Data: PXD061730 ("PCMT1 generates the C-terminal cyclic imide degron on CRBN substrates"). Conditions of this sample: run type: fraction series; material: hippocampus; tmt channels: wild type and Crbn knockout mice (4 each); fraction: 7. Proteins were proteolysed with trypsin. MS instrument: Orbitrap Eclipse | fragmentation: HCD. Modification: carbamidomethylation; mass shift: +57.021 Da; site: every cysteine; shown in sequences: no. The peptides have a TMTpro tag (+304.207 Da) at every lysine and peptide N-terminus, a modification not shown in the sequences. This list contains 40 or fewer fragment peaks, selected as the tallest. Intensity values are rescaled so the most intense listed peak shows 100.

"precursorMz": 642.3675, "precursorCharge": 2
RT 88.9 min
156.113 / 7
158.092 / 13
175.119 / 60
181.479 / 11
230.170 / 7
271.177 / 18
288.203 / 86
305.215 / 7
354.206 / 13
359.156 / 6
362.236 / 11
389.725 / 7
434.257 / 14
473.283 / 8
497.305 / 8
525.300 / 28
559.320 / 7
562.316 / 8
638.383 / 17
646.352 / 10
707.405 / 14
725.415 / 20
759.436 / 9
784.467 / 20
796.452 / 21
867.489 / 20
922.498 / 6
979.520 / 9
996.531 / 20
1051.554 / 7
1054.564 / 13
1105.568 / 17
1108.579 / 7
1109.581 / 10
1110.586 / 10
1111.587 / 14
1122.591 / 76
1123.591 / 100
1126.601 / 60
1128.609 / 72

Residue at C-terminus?
Arginine [R].

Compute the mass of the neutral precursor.
1282.720 Da; that is (m/z − 1.00728) times 2.

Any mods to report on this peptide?
None to report.

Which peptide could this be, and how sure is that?
GYISAAELR [very strong]

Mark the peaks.
288.203 y2; 175.119 y1; 525.300 b2; 796.452 b5; 996.531 b7; 867.489 b6; 725.415 b4; 271.177 y2-NH3; 638.383 b3; 707.405 b4-H2O; 158.092 y1-NH3; 362.236 b1; 646.352 y6; 759.436 y7; 497.305 a2; 559.320 y5; 305.215 intact tag; 359.156 internal-SAAE; 922.498 y8